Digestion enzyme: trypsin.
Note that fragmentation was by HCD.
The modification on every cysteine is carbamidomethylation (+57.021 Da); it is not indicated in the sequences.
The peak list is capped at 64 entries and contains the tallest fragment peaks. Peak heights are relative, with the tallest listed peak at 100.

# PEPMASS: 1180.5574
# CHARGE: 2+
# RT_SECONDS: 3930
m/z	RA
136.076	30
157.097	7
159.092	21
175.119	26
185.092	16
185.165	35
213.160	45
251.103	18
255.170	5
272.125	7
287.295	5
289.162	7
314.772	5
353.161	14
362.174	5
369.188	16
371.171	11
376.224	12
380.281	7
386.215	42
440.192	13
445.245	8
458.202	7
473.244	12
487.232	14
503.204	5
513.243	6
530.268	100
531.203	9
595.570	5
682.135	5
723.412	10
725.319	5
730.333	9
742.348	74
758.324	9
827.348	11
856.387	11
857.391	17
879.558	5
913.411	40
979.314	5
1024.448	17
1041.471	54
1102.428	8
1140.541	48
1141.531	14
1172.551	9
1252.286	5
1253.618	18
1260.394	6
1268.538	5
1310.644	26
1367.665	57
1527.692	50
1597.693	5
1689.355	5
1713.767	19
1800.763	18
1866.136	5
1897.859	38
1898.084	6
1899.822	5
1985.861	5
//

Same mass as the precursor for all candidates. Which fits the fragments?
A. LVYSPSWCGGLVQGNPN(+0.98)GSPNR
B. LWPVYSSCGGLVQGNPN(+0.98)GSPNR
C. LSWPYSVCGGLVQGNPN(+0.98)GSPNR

A
Tally of matched b and y ions: 19 for A, 14 for B and 16 for C.

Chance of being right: 99%
Peaks accounted for: 136.08 imm(Y), 157.10 SP-CO internal, 159.09 imm(W), 175.12 y1, 185.09 SP internal, 185.17 a2, 213.16 b2, 251.10 YS internal, 272.13 SPS internal, 289.16 y2, 353.16 PSW-H2O internal, 369.19 y3-NH3, 371.17 PSW internal, 376.22 b3, 386.22 y3, 445.25 b4-H2O, 458.20 SPSW internal, 473.24 y4, 513.24 y5-NH3, 530.27 y5, 531.20 PSWC internal, 725.32 y7-NH3, 742.35 y7, 856.39 y8, 857.39 y16++, 913.41 y9, 1024.45 y10-NH3, 1041.47 y10, 1140.54 y11, 1253.62 y12, 1310.64 y13, 1367.67 y14, 1527.69 y15, 1713.77 y16, 1897.86 y18